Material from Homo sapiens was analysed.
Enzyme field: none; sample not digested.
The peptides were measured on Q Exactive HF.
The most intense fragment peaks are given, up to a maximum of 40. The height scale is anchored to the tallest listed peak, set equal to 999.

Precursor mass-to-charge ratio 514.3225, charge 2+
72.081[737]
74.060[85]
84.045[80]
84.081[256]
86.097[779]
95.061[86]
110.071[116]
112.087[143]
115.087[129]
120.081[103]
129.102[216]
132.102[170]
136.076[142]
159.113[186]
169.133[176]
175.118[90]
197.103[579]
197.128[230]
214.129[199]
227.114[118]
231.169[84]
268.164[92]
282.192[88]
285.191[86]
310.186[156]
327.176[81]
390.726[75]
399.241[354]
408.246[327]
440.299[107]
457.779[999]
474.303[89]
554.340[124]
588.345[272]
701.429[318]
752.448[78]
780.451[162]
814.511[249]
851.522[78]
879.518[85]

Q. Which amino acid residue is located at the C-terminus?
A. L/I, leucine or isoleucine.

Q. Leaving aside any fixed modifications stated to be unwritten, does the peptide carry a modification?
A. No, there is none to report.

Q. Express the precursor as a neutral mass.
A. Result 1026.630 Da; calc: (m/z − 1.00728) × 2.

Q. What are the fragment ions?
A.
immonium V	72.081
immonium L/I	86.097
immonium R-NH3	112.087
y(1)	132.102
b(2)-NH3	197.103
b(2)	214.129
y(2)	231.169
b(3)-NH3	310.186
b(7)-NH3++	390.726
b(7)++	399.241
b(4)	440.299
y(4)	474.303
b(5)	554.340
y(5)	588.345
y(6)	701.429
b(7)-NH3	780.451
y(7)	814.511
b(8)-NH3	879.518

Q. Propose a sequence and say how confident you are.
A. GRIINSRVL
How sure: 0.99

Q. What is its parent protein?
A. ELAV-like protein 1 (ELAVL1, Q15717), residues 130 to 138.